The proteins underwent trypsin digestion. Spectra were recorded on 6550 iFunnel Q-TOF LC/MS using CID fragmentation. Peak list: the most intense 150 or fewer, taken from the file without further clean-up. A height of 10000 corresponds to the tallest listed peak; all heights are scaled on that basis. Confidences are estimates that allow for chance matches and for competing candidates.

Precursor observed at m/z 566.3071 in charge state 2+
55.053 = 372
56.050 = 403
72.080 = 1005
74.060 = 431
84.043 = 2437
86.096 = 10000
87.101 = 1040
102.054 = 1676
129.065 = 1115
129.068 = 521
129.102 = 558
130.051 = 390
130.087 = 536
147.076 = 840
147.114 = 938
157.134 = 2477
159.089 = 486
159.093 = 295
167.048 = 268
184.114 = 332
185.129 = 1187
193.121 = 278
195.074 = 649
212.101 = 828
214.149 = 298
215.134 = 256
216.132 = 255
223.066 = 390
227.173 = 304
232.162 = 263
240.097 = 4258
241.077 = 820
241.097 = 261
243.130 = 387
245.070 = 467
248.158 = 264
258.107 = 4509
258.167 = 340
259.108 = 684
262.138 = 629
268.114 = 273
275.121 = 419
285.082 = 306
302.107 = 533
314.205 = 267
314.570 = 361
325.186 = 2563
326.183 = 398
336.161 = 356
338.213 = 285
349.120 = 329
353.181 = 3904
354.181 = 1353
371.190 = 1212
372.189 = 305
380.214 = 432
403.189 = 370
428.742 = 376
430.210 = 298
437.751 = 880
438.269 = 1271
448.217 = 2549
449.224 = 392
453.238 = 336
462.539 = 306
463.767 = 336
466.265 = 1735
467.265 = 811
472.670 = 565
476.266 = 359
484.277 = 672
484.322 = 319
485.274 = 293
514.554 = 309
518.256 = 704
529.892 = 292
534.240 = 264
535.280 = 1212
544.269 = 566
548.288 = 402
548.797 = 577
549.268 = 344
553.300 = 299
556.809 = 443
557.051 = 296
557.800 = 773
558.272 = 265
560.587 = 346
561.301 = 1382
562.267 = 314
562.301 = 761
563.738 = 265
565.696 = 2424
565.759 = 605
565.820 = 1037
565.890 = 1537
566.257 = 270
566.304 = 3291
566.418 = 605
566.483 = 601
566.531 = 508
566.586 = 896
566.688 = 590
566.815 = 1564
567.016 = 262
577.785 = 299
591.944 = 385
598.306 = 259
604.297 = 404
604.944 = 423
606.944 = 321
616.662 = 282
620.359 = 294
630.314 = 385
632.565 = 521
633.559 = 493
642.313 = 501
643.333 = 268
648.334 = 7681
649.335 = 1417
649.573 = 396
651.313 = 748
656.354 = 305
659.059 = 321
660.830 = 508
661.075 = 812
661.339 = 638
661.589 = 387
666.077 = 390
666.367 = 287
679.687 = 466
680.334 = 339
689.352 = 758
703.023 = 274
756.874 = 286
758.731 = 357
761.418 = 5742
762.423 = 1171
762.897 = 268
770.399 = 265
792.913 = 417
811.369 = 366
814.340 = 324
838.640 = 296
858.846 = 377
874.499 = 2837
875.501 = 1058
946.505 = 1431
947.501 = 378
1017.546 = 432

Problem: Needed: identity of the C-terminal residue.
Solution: Lysine (K)

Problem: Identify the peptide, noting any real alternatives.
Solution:
1. EQILSIWDK (0.99)

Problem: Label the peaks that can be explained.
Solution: 86.096 (imm(L/I)), 648.334 (y5), 761.418 (y6), 258.107 (b2), 240.097 (b2-H2O), 353.181 (b3-H2O), 566.304 (parent++), 874.499 (y7), 448.217 (y3), 84.043 (imm(E-H2O)), 466.265 (b4-H2O), 102.054 (a1), 649.335 (y5 isotope), 561.301 (y4), 354.181 (b3-H2O isotope), 371.190 (b3), 762.423 (y6 isotope), 875.501 (y7 isotope), 147.114 (y1), 437.751 (y7++), 241.077 (b2-NH3), 467.265 (b4-H2O isotope), 562.301 (y4 isotope), 259.108 (b2 isotope), 484.277 (b4), 262.138 (y2), 544.269 (y4-NH3), 129.102 (y1-H2O), 130.087 (y1-NH3), 159.089 (imm(W)), 449.224 (y3 isotope), 630.314 (y5-H2O), 227.173 (internal IL), 553.300 (b5-H2O), 430.210 (y3-H2O), 314.205 (internal ILS), 241.097 (b2-H2O isotope)

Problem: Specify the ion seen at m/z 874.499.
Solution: Peak m/z 874.499 -> y7: the last 7 residues (ILSIWDK), charge 1+.